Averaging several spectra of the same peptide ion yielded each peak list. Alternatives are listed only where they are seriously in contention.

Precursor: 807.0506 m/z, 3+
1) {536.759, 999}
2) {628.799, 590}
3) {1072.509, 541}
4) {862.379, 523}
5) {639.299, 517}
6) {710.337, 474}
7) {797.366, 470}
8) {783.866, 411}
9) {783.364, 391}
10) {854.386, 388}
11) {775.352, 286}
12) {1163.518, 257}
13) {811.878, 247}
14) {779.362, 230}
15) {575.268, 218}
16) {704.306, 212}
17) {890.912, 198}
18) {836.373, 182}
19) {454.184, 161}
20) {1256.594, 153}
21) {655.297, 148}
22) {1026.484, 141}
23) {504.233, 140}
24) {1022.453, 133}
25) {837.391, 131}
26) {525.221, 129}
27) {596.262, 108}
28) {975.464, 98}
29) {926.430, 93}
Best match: AAPEAGAAASGPPDPSPLSAEAEAER, 99%
Chemical formula: C101H159N29O40
Intensity explained: 89%
Bonds covered: 13 of 25
Order taken from the database: A1-A7, P12-D14, P15-S16, E23-R26
Identified fragments: 504.233 is y4 | 575.268 is y5 | 704.306 is y6 | 775.352 is y7 | 862.379 is y8 | 975.464 is y9 | 1072.509 is y10 | 536.759 is y10 2+ | 1256.594 is y12 | 628.799 is y12 2+ | 783.364 is y15 2+ | 811.878 is y16 2+ | 890.912 is y18 2+ | 926.430 is y19 2+ | 639.299 is b8 | 710.337 is b9 | 797.366 is b10 | 854.386 is b11 | 1163.518 is b14 | 779.362 is b10-H2O | 836.373 is b11-H2O | 783.866 is y15 2+ M+1

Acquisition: Source organism: Zea mays. The method of fragmentation was CID.